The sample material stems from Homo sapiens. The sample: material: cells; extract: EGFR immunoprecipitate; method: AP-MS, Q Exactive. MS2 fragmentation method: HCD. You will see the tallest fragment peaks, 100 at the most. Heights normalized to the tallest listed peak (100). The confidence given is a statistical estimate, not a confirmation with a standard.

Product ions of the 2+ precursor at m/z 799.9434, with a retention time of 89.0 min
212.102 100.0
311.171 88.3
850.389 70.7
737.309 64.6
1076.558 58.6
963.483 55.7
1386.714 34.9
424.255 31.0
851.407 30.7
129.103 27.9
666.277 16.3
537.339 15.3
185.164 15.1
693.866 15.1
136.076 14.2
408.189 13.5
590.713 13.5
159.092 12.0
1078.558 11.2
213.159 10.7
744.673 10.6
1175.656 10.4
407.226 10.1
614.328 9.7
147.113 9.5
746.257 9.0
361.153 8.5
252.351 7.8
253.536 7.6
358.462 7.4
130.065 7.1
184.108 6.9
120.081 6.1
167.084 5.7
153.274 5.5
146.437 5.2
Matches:
#1 VLPNVLLIAEEC[+57.0215]TK	confident
Modified residues: carbamidomethylation on C12
Formula: C71H123N17O22S
Precursor mass error: -1.7 ppm
Intensity explained: 79%
Bond coverage: 9 of 13
Protein match: SCY1-like protein 2 (SCYL2, Q6P3W7)
Neutral mass: 1597.872 Da
Marked peaks:
internal-PN: 212.102
internal-PNV: 311.171
y7: 850.389
y6: 737.309
y9: 1076.558
y8: 963.483
y12: 1386.714
b4: 424.255
y1-H2O: 129.103
y5: 666.277
internal-PNVLL: 537.339
a2: 185.164
y12++: 693.866
y3: 408.189
b2: 213.159
y10: 1175.656
b4-NH3: 407.226
y1: 147.113
internal-PN-CO: 184.108